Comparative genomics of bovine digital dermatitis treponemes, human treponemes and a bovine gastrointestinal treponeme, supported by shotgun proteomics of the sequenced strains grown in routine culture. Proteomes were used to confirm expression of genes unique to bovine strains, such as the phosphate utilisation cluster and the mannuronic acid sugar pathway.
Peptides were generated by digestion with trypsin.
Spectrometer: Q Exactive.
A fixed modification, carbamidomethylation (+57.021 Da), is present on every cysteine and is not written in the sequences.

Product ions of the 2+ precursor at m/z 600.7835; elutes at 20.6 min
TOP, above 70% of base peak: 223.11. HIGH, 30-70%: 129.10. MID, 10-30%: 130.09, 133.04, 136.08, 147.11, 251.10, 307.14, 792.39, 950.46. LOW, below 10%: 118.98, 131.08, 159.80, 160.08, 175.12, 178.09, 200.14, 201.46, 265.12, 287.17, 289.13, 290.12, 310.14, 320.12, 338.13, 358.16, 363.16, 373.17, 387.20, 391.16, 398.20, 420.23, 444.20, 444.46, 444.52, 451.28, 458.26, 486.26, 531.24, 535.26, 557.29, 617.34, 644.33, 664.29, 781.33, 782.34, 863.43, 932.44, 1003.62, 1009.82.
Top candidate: SYSAKEDICK [secure]
Modified residues: only the fixed ones; Chemical formula: C50H81N13O19S; Calculated monoisotopic mass: 1199.5492 Da; Error: +2.7 ppm; Explained intensity: 84%; Bonds covered: 8 of 9; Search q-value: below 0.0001; From protein: Glycoside hydrolase (FUT82_05255, A0A0B7GQ98); Protein positions: 6-15; Measured neutral mass: 1199.552 Da; Residues whose order the peaks leave open: S1-Y2
Annotation: y1-18 129.10, y1-17 130.09, imm C(cam) 133.04, imm Y 136.08, y1 147.11, int(AK) 200.14, a2 223.11, b2 251.10, int(SAK) 287.17, y2-18 289.13, y2-17 290.12, y2 307.14, a3 310.14, b3-18 320.12, b3 338.13, int(EDI) 358.16, int(KED) 373.17, b4-18 391.16, y3 420.23, int(KEDI) 486.26, y4 535.26, y5 664.29, b7 781.33, y6 792.39, y7 863.43, y8 950.46